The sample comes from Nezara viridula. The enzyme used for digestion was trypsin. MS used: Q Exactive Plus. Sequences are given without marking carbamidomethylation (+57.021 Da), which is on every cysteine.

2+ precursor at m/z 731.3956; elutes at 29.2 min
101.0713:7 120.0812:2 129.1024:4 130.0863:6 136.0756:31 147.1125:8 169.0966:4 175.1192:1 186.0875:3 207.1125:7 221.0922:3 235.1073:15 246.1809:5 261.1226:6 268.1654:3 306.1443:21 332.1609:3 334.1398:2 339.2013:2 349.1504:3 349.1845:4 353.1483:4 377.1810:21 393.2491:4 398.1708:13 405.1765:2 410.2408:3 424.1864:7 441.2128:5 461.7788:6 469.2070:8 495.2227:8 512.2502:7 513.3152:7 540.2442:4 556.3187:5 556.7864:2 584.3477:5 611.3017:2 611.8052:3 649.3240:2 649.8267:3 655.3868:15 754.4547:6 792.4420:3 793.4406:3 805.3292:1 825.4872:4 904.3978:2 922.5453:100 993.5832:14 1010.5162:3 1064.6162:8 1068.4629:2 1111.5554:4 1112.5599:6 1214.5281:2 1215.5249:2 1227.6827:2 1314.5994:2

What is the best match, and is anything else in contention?
1. YAYAAPAVAAPVAAR 99%

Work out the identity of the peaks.
immonium Y: 136.0756
int(AP): 169.0966
y1: 175.1192
a2: 207.1125
b2: 235.1073
int(PAV): 268.1654
int(AYA): 306.1443
int(APAV): 339.2013
int(AYAA): 377.1810
b3: 398.1708
int(PAVAA): 410.2408
a4: 441.2128
y10 2+: 461.7788
b4: 469.2070
a5: 512.2502
y5: 513.3152
b5: 540.2442
y6: 584.3477
y7: 655.3868
y8: 754.4547
y9: 825.4872
y10: 922.5453
y11: 993.5832
y12: 1064.6162
y13: 1227.6827
Likely interfering peptide: YGQTSMHVYFVK (2+, m/z 730.36): y1 147.1125, b2 221.0922, y2 246.1809, b3 349.1504, y3 393.2491, y6 792.4420, b7 805.3292, b8 904.3978, y8 1010.5162, y9 1111.5554, b10 1214.5281